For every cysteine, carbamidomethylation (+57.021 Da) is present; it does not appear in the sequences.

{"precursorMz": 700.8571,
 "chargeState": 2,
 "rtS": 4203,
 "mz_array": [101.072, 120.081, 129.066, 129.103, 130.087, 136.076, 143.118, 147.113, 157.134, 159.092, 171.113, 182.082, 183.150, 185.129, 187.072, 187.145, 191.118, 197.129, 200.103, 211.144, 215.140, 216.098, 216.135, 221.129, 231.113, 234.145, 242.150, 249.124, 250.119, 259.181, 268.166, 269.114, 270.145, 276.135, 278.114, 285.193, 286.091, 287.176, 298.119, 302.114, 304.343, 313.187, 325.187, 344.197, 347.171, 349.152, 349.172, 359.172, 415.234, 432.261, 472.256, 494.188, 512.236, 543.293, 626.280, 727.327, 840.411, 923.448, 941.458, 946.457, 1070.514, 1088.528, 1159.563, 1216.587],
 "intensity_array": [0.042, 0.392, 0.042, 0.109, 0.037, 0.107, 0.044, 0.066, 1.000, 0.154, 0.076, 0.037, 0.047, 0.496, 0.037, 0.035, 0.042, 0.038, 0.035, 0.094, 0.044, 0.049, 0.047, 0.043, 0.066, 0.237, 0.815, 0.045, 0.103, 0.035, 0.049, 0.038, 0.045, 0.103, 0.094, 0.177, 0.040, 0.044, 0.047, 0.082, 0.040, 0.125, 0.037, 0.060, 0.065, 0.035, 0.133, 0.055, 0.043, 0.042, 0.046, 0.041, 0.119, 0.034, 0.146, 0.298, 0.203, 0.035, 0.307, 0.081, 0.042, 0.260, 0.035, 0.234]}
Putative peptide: ALGAFTLTNYDSK (99%)
PTMs: none
Chemical formula: C63H97N15O21
Mass error: +0.9 ppm
Explained intensity: 83%
Bonds covered: 11 of 12
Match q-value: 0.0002
Precursor neutral mass: 1399.700 Da
Order not shown by the fragments: A1-L2
Assigned peaks:
| m/z | ion |
|---|---|
| 157.134 | a2 |
| 242.150 | b3 |
| 185.129 | b2 |
| 120.081 | immonium F |
| 941.458 | y8 |
| 727.327 | y6 |
| 1088.528 | y9 |
| 234.145 | y2 |
| 1216.587 | y11 |
| 840.411 | y7 |
| 285.193 | a4 |
| 626.280 | y5 |
| 349.172 | y3 |
| 313.187 | b4 |
| 512.236 | y4 |
| 129.103 | y1-H2O |
| 136.076 | immonium Y |
| 276.135 | internal GAF |
| 250.119 | internal NY-CO |
| 278.114 | internal NY |
| 171.113 | internal LG |
| 147.113 | y1 |
| 231.113 | internal FT-H2O |
| 216.098 | internal TN |
| 216.135 | y2-H2O |
| 249.124 | internal FT |
| 143.118 | internal LG-CO |
| 215.140 | internal TL |
| 221.129 | internal FT-CO |
| 1070.514 | y9-H2O |
| 129.066 | internal GA |
| 101.072 | internal GA-CO |
| 494.188 | internal TNYD |
| 197.129 | internal TL-H2O |
| 130.087 | y1-NH3 |
| 187.145 | internal TL-CO |
| 923.448 | y8-H2O |
| 1159.563 | y10 |
| 543.293 | b6-H2O |

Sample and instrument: Digested with trypsin. Instrument | Q Exactive.